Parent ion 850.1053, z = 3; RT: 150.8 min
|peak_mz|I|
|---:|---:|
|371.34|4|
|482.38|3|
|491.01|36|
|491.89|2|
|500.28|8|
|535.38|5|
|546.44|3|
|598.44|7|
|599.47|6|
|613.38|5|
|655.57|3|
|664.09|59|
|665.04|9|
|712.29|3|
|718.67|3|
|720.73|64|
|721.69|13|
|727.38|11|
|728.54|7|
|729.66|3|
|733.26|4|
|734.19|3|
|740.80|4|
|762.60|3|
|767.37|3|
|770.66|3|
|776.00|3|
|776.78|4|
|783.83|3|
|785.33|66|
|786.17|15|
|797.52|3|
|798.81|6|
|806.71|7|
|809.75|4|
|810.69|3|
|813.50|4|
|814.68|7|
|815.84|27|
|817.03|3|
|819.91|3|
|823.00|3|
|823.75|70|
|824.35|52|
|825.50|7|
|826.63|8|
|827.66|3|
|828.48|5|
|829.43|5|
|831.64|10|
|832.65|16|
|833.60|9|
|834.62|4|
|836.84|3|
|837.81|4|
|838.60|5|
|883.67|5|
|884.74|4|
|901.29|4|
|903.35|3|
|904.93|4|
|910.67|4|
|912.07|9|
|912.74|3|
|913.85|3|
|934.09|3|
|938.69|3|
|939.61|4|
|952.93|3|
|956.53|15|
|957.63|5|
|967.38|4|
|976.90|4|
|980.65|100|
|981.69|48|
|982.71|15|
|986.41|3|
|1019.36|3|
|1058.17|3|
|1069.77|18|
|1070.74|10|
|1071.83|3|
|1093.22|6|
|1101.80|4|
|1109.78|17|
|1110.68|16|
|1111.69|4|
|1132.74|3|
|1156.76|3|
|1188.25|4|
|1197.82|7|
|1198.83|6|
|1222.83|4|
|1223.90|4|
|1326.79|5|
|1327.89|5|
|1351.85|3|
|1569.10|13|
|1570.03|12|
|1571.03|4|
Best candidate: (+57.02)-VPGDQTSTIIQELEPGVEYFIR (tentative); or VPGD(+57.02)QTSTIIQELEPGVEYFIR (speculative)
Positional isomers that this scan does not fully resolve.
What each peak is under the best match: 980.65 is y8; 785.33 is b14²⁺; 720.73 is b13²⁺; 664.09 is b12²⁺; 981.69 is y8 13C; 491.01 is y8²⁺; 1069.77 is b10; 1109.78 is y9; 956.53 is b9; 1569.10 is b14; 1570.03 is b14 13C; 727.38 is y5; 1070.74 is b10 13C; 826.63 is y6; 1197.82 is b11; 598.44 is y4; 1198.83 is b11 13C; 883.67 is y7; 957.63 is b9 13C; 1326.79 is b12; 1222.83 is y10; 1223.90 is y10 13C; 827.66 is y6 13C; 1351.85 is y11

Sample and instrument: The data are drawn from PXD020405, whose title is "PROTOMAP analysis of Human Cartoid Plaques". Organism: Homo sapiens. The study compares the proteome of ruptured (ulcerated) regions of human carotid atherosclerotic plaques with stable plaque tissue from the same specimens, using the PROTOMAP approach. enzyme=trypsin. Fragmentation = CID. Fragment tolerance: 0.5 m/z.